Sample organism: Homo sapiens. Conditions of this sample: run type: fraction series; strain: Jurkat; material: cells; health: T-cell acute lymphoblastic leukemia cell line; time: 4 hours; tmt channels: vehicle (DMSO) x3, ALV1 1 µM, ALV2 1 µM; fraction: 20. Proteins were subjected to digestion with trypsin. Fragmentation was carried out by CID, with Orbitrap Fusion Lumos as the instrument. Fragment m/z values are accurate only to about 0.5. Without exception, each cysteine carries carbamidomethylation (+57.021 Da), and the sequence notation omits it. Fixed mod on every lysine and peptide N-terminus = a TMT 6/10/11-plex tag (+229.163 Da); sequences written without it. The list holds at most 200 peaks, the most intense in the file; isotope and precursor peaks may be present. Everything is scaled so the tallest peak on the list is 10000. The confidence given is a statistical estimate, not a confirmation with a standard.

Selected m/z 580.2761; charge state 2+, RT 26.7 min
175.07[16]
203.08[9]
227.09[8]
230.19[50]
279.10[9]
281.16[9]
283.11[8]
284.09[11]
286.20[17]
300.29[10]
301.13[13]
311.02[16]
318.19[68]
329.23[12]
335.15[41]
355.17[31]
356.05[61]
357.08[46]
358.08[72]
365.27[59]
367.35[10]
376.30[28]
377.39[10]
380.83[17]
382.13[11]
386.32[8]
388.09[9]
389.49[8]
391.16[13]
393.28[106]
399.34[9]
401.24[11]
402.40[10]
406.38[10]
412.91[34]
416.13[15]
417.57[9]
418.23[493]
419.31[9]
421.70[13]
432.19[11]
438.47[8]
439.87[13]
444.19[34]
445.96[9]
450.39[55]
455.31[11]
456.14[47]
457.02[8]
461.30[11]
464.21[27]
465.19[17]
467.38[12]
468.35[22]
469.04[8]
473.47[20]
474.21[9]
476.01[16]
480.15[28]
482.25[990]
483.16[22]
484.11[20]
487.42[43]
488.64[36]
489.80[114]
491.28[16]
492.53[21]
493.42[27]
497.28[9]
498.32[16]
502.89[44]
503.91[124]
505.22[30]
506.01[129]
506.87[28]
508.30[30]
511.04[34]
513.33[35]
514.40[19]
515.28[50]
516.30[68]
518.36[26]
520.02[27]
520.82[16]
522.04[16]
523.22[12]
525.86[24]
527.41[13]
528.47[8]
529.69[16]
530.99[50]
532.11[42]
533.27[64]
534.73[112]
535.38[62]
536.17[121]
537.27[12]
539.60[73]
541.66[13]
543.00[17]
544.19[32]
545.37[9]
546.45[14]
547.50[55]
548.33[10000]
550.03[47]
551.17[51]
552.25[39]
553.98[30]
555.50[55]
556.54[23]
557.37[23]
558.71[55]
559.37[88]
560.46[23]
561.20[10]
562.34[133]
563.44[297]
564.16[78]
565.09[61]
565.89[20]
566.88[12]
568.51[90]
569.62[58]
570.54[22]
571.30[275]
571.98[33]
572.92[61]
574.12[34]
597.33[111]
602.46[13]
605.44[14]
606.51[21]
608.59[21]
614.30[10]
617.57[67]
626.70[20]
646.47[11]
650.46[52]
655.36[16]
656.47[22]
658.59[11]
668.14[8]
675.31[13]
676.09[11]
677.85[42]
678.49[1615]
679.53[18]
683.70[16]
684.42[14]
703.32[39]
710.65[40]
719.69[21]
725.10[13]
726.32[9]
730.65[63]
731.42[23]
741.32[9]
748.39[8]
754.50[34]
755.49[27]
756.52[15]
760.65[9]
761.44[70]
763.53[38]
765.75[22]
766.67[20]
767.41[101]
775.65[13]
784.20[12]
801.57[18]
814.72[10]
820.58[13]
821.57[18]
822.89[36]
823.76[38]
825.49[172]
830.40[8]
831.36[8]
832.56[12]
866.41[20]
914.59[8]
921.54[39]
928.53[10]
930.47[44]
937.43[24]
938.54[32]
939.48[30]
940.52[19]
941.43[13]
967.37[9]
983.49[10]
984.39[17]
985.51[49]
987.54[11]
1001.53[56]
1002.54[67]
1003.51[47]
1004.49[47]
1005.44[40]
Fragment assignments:
* 482.25 = y3
* 563.44 = b3
* 678.49 = b4
* 571.30 = parent-H2O²⁺
* 483.16 = y3 iso1
* 679.53 = b4 iso1
Call: YGLN(deam)M(ox)CR
P(correct): 99%
Mods: deamidation on N4 and oxidation on M5 | Elemental formula: C45[13C]4H79N12[15N]O15S2 | Precursor mass error: +1.0 ppm | Share of listed intensity explained: 16% | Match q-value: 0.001 | Neutral mass: 1158.538 Da | Residues the ladder does not order: Y1-L3, M5-R7